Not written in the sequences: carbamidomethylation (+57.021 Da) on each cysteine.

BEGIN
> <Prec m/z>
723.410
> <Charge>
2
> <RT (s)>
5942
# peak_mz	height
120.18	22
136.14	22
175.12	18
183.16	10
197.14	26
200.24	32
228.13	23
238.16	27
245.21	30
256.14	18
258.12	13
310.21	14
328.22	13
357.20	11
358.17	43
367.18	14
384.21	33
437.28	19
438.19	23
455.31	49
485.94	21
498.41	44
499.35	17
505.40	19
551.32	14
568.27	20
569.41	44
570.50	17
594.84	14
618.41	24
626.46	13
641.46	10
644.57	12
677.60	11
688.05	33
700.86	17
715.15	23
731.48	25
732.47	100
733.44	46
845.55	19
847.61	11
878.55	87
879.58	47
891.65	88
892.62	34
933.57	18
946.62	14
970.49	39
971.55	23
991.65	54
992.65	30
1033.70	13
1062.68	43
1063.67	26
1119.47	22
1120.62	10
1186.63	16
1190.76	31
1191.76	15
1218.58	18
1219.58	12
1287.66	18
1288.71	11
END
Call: [+42.0106]-VNQAIFLLTTGAR
How sure: 0.40
Competing matches: [+42.0106]-VNQAIFLITTGAR - 0.40
Mass alone cannot separate the I and L versions.
Observed mass: 1444.805 Da
Assignments (first sequence):
m/z 120.18: F immonium
m/z 175.12: y1
m/z 228.13: a2
m/z 238.16: b2-H2O
m/z 256.14: b2
m/z 367.18: b3-NH3
m/z 384.21: b3
m/z 437.28: b4-H2O
m/z 438.19: b4-NH3
m/z 455.31: b4
m/z 505.40: y5
m/z 551.32: b5-NH3
m/z 568.27: b5
m/z 618.41: y6
m/z 731.48: y7
m/z 878.55: y8
m/z 879.58: y8 iso1
m/z 991.65: y9
m/z 992.65: y9 iso1
m/z 1062.68: y10
m/z 1063.67: y10 iso1
m/z 1190.76: y11
m/z 1191.76: y11 iso1

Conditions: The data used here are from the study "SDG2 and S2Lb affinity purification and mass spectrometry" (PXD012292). The sample was taken from Arabidopsis thaliana. Conditions of this sample: material: seedlings; time: 10 days old. Digestion of the proteins employed trypsin. MS instrument: Orbitrap Fusion. Low-resolution MS/MS; allow 0.5 m/z on fragment masses.